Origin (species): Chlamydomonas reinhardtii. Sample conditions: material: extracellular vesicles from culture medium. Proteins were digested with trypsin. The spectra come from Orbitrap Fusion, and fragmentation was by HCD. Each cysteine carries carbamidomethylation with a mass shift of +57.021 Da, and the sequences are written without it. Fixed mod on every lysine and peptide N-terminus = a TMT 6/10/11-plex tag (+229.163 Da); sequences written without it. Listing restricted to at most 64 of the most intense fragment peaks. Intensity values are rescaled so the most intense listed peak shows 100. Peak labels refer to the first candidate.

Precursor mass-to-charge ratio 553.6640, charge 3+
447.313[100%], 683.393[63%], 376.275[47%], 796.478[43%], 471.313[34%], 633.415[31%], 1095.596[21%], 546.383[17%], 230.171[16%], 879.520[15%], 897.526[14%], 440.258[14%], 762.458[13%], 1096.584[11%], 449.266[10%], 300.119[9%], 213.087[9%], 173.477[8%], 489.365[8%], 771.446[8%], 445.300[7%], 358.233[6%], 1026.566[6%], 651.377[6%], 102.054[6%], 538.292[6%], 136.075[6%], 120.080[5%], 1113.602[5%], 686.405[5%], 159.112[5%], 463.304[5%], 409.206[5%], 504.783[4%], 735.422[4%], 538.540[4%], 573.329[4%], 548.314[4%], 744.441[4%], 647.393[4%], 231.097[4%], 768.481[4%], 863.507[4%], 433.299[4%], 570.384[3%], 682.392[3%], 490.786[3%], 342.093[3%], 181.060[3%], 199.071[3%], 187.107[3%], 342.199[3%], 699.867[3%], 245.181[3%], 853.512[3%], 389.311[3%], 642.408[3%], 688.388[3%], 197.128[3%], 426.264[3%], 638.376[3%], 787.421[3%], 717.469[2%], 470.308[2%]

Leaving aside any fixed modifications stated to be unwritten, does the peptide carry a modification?
No, nothing to report.

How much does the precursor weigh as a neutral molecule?
1657.970 Da, from (m/z − 1.00728) × 3.

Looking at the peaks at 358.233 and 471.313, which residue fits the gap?
Observed difference: 113.080. Matching residue: leucine or isoleucine (L/I). Residue mass: 113.084.

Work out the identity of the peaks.
376.275 = y1 +K; 447.313 = y2 +A; 546.383 = y3 +V; 633.415 = y4 +S; 762.458 = y5 +E; 863.507 = y6 +T; 651.377 = y10^2; 358.233 = b1 +Q; 471.313 = b2 +L; 683.393 = b4 +PD; 796.478 = b5 +L; 897.526 = b6 +T; 1026.566 = b7 +E; 1113.602 = b8 +S; 744.441 = y5-H2O; 879.520 = b6-H2O; 1095.596 = b8-H2O; 1096.584 = b8-NH3; 768.481 = a5; 159.112 = int. SV-CO; 187.107 = int. SV; 213.087 = int. PD; 231.097 = int. TE; 102.054 = immonium E; 230.171 = cleaved tag

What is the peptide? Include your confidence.
QLPDLTESVAK [firm, 99%]

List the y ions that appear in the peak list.
y1, y2, y3, y4, y5, y6 and y10.

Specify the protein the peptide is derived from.
Hydroxyproline O-arabinosyltransferase-like domain-containing protein (CHLRE_09g389763v5, A8J175), residues 551 to 561.

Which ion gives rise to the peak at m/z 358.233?
Ion b1 is the peak at m/z 358.233: the first residue (Q), charge 1+.

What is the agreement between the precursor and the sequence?
The theoretical value, m/z 553.6625, yields a relative error of +2.7 ppm.